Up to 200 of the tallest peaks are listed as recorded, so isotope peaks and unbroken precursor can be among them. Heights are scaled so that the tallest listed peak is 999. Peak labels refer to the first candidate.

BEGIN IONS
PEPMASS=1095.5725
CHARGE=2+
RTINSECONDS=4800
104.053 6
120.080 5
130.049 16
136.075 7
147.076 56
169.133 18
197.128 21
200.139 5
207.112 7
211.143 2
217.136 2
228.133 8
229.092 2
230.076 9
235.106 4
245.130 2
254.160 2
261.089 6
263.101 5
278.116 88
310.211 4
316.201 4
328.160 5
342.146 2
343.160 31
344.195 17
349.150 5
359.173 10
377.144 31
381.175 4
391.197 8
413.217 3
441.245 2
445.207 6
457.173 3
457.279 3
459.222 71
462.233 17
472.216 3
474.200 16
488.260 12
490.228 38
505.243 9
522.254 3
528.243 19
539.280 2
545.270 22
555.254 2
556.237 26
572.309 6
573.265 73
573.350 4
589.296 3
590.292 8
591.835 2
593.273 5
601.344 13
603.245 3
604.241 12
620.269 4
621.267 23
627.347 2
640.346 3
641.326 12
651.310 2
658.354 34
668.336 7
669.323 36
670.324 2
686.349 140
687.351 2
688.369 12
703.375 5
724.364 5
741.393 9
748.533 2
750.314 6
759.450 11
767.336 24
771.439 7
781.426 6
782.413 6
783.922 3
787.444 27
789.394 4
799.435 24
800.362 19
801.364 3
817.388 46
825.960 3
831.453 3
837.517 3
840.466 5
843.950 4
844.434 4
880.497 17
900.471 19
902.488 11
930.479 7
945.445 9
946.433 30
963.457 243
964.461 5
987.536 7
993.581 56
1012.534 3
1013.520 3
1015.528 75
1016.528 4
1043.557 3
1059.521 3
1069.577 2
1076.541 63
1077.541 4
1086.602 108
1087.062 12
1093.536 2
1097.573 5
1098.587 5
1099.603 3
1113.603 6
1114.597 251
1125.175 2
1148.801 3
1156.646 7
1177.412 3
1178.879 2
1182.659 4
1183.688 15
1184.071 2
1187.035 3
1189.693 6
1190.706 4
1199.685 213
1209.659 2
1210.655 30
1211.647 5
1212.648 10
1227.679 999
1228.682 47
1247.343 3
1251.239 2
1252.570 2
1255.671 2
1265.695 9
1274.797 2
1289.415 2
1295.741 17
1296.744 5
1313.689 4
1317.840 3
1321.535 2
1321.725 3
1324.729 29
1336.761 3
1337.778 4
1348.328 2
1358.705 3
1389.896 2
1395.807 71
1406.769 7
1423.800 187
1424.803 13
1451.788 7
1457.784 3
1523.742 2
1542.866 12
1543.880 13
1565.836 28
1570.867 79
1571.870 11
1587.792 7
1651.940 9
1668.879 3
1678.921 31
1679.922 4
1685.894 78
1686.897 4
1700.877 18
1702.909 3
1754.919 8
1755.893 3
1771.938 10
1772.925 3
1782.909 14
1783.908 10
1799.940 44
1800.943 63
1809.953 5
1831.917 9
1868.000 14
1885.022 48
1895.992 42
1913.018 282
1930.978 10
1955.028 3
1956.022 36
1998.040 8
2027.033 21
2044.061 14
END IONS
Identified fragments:
147.076	y1 +Q
278.116	y2 +M
391.197	y3 +L
505.243	y4 +N
620.269	y5 +D
767.336	y6 +F
963.457	y8 +PV
1076.541	y9 +L
1956.022	y17
235.106	b2 +AY
488.260	b4 +PR
601.344	b5 +I
688.369	b6 +S
787.444	b7 +V
1015.528	b9 +NN
1114.597	b10 +V
1227.679	b11 +L
1324.729	b12 +P
1423.800	b13 +V
1570.867	b14 +F
1685.894	b15 +D
1799.940	b16 +N
900.471	b16^2
1913.018	b17 +L
2044.061	b18 +M
130.049	y1-NH3
261.089	y2-NH3
603.245	y5-NH3
750.314	y6-NH3
945.445	y8-H2O
946.433	y8-NH3
1059.521	y9-NH3
1097.573	b10-NH3
1209.659	b11-H2O
1210.655	b11-NH3
1406.769	b13-NH3
1668.879	b15-NH3
1782.909	b16-NH3
1895.992	b17-NH3
2027.033	b18-NH3
1013.520	b18-H2O^2
207.112	a2
573.350	a5
759.450	a7
987.536	a9
1086.602	a10
1199.685	a11
1296.744	a12
1395.807	a13
1542.866	a14
1771.938	a16
1885.022	a17
1087.062	parent-NH3^2
169.133	PV-CO internal
197.128	PV internal
200.139	NL-CO internal
211.143	LP internal
217.136	LM-CO internal
228.133	NL internal
229.092	NN internal
230.076	DN internal
245.130	LM internal
254.160	PR internal
263.101	FD internal
310.211	VLP internal
328.160	VNN internal
343.160	DNL internal
344.195	PVF internal
359.173	NLM internal
377.144	FDN internal
441.245	NNVL internal
457.279	LPVF internal
459.222	PVFD internal
474.200	DNLM internal
490.228	FDNL internal
573.265	PVFDN internal
686.349	PVFDNL internal
104.053	imm(M)
120.080	imm(F)
136.075	imm(Y)
687.351	PVFDNL internal isotope
964.461	y8 isotope
1016.528	b9 isotope
1077.541	y9 isotope
1228.682	b11 isotope
1424.803	b13 isotope
1543.880	a14 isotope
1571.870	b14 isotope
1686.897	b15 isotope
1783.908	b16-NH3 isotope
1800.943	b16 isotope
Peptide: AYPRISVNNVLPVFDNLMQ (99%)
PTMs: none
Theoretical neutral mass: 2189.1303 Da
Mass error: +0.1 ppm
Order taken from the database: A1-Y2, P3-R4

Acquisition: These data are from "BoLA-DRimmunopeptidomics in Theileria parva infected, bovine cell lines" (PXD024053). Species: Bos taurus. Note that the peptides were measured with no protease digestion.